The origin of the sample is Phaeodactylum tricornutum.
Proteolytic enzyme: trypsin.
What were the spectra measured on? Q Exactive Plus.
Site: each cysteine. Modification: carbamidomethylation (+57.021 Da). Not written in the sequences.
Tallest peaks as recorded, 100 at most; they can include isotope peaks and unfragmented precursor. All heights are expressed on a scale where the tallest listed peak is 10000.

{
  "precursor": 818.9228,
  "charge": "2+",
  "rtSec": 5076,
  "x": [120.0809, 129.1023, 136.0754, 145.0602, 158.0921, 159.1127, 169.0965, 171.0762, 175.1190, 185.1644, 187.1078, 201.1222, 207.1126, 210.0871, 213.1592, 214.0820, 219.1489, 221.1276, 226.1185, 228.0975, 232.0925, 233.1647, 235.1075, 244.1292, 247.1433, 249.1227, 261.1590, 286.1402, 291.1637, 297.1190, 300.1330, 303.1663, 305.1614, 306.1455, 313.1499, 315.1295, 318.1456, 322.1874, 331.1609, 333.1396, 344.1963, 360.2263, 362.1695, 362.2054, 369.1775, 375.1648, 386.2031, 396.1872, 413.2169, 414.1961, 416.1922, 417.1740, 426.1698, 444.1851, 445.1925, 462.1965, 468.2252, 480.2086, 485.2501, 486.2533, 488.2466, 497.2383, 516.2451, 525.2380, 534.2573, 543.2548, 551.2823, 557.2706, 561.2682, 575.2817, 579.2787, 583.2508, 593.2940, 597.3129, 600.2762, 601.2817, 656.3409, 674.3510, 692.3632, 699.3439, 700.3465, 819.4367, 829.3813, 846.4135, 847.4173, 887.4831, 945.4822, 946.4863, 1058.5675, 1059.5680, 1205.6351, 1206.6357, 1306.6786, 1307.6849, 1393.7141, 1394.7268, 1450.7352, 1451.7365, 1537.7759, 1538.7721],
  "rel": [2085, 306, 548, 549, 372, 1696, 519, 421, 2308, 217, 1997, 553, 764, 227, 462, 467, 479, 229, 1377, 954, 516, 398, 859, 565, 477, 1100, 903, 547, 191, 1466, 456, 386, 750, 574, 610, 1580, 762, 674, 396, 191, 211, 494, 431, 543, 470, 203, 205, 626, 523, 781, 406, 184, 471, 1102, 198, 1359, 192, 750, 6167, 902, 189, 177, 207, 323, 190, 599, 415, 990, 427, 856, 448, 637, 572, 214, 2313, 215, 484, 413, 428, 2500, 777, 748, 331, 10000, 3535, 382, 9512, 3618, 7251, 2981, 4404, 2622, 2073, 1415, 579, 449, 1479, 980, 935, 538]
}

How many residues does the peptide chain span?
A total of 14 residues.

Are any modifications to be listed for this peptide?
None to report.

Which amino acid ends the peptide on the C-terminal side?
R (arginine).

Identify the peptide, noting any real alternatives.
VSGSTFLVFVDYFR (very high)

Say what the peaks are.
- 120.0809: Imm-F
- 136.0754: Imm-Y
- 145.0602: SG internal
- 158.0921: y1-NH3
- 159.1127: a2
- 169.0965: b2-H2O
- 175.1190: y1
- 185.1644: LV-CO internal
- 187.1078: b2
- 213.1592: LV internal
- 214.0820: SGS-H2O internal
- 219.1489: VF-CO internal
- 221.1276: TF-CO internal
- 226.1185: b3-H2O
- 232.0925: SGS internal
- 233.1647: FL-CO internal
- 244.1292: b3
- 247.1433: VF internal
- 249.1227: TF internal
- 261.1590: FL internal
- 303.1663: a4
- 305.1614: y2-NH3
- 313.1499: b4-H2O
- 322.1874: y2
- 331.1609: b4
- 333.1396: SGST internal
- 344.1963: TFL-H2O internal
- 360.2263: FLV internal
- 362.1695: FVD internal
- 362.2054: TFL internal
- 414.1961: b5-H2O
- 468.2252: y3-NH3
- 485.2501: y3
- 486.2533: y3 iso1
- 525.2380: FVDY internal
- 551.2823: a6
- 561.2682: b6-H2O
- 579.2787: b6
- 583.2508: y4-NH3
- 600.2762: y4
- 601.2817: y4 iso1
- 674.3510: b7-H2O
- 692.3632: b7
- 699.3439: y5
- 700.3465: y5 iso1
- 829.3813: y6-NH3
- 846.4135: y6
- 847.4173: y6 iso1
- 945.4822: y7
- 946.4863: y7 iso1
- 1058.5675: y8
- 1059.5680: y8 iso1
- 1205.6351: y9
- 1206.6357: y9 iso1
- 1306.6786: y10
- 1307.6849: y10 iso1
- 1393.7141: y11
- 1394.7268: y11 iso1
- 1450.7352: y12
- 1451.7365: y12 iso1
- 1537.7759: y13
- 1538.7721: y13 iso1